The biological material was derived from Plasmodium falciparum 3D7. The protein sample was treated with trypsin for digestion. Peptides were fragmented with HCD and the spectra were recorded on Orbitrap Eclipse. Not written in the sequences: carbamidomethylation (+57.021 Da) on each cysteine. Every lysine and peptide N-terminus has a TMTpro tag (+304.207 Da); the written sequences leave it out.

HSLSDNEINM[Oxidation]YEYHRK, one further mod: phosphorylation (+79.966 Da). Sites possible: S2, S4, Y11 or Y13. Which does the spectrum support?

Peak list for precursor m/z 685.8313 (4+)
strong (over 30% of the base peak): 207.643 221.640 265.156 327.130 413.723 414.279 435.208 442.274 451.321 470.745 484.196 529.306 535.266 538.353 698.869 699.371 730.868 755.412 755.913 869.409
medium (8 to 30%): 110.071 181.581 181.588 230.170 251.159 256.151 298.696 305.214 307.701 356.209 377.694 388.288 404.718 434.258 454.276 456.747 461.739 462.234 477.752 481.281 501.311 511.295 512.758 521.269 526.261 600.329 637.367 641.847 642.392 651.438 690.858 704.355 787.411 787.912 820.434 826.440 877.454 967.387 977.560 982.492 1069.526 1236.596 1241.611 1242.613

Modification at S4 explains b2²⁺ at 265.156, b2 at 529.306 and b3 at 642.392; modification at S2 does not. With the modification on S4 there is a fit to y6²⁺ at 600.329, y8²⁺ at 730.868 and y9²⁺ at 787.411; with it on Y11 there is not. The ions y4²⁺ at 454.276, y6²⁺ at 600.329 and y8²⁺ at 730.868 fit S4 and not Y13. S4 bears the modification, and the peptide is HSLS[Phospho]DNEINM[Oxidation]YEYHRK.

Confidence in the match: 98%
Assigned peaks: y1 +K = 451.321 | y4²⁺ +YHR = 454.276 | y6²⁺ +YE = 600.329 | y8²⁺ +NM[Oxidation] = 730.868 | y9²⁺ +I = 787.411 | b1 +H = 442.274 | b1²⁺ = 221.640 | b2 +S = 529.306 | b2²⁺ = 265.156 | b3 +L = 642.392 | y8-CH4SO²⁺ = 698.869 | y9-CH4SO²⁺ = 755.412 | b2-H2O = 511.295 | b2-H2O²⁺ = 256.151 | b4-H3PO4²⁺ = 356.209 | b5-H3PO4 = 826.440 | b5-H3PO4²⁺ = 413.723 | b6-H3PO4²⁺ = 470.745 | b7-H3PO4 = 1069.526 | b7-H3PO4²⁺ = 535.266 | a1 = 414.279 | a2 = 501.311 | immonium H = 110.071 | cleaved tag = 305.214 | y8-CH4SO²⁺ 13C = 699.371 | y9-CH4SO²⁺ 13C = 755.913 | y9²⁺ 13C = 787.912